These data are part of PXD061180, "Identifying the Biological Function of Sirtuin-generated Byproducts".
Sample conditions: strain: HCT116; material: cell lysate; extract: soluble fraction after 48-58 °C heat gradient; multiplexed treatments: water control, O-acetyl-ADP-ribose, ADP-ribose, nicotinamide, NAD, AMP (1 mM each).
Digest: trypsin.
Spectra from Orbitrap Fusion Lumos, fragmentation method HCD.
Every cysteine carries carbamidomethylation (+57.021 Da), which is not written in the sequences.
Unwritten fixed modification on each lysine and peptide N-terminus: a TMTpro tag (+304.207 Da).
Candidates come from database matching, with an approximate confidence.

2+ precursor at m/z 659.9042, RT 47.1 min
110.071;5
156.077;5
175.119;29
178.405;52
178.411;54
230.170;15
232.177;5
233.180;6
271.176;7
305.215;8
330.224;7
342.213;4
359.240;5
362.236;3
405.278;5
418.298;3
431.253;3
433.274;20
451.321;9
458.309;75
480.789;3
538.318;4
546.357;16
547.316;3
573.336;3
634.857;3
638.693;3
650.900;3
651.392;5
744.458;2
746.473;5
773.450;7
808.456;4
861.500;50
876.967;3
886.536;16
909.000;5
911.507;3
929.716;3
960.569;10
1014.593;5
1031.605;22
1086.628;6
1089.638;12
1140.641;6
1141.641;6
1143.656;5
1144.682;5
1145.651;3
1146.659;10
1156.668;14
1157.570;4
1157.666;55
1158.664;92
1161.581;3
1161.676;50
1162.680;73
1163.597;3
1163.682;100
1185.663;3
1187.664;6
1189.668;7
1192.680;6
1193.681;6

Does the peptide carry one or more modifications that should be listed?
No modification to report.

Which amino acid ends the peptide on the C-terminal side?
That is arginine (R).

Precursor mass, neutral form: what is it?
From (m/z − 1.00728) × 2 we get 1317.794 Da.

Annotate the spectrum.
{"175.119": "y1+", "359.240": "y3+", "458.309": "y4+", "573.336": "y5+", "773.450": "y7+", "886.536": "y8+", "433.274": "b1+", "546.357": "b2+", "746.473": "b4+", "861.500": "b5+", "960.569": "b6+", "1031.605": "b7+", "1144.682": "b8+", "271.176": "y2-NH3+", "342.213": "y3-NH3+", "405.278": "a1+", "650.900": "p-H2O++", "651.392": "p-NH3++", "305.215": "whole tag"}

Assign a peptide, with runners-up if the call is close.
QILSDVAIR
Conf.: 0.99

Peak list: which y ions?
y1, y3, y4, y5, y7 and y8.

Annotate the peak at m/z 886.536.
m/z 886.536 = y8+; the last 8 residues (ILSDVAIR), charge 1+.

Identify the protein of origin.
Unconventional myosin-Vc (MYO5C, Q9NQX4), residues 1487 to 1495.

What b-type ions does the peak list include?
b1, b2, b4, b5, b6, b7 and b8.